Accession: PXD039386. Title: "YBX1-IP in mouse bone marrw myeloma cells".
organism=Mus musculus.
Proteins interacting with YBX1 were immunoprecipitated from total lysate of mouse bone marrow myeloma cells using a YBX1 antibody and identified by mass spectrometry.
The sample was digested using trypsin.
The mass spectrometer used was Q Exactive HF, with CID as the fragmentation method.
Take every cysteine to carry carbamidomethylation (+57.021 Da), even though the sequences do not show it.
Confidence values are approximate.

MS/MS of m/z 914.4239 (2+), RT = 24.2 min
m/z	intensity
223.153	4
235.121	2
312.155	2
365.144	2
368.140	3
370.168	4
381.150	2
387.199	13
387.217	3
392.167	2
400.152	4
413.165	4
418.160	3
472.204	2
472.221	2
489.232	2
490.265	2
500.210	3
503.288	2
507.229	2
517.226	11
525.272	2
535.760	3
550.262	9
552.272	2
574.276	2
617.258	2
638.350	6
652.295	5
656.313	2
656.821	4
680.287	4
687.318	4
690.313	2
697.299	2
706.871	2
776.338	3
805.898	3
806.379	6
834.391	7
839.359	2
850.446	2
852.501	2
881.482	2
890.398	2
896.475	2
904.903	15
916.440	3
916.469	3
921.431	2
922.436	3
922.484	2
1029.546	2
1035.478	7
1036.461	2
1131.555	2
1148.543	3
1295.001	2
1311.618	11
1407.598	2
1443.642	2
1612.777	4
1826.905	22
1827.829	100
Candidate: SESNVYLNSFHYPDR 0.99
Molecular formula: C81H114N22O27
Theoretical neutral mass: 1826.8224 Da
Precursor error: +5.9 ppm
Explained intensity: 60%
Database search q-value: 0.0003
Source protein: Pleckstrin homology-like domain family B member 2 (Phldb2, Q8K1N2)
Position in protein: 976-990
Measured neutral mass: 1826.833 Da
Fragment annotation: 1827.829 parent | 387.199 y_3 | 517.226 b_5 | 1311.618 y_10 | 550.262 y_4 | 1035.478 y_8 | 834.391 y_6 | 806.379 y_13(2+) | 652.295 a_6 | 370.168 y_3-NH3 | 687.318 y_5 | 680.287 b_6 | 400.152 b_4-H2O | 1148.543 y_9 | 776.338 b_7-NH3 | 418.160 b_4 | 921.431 y_7 | 656.313 y_10(2+) | 890.398 b_8-NH3 | 489.232 a_5 | 490.265 int. NVYL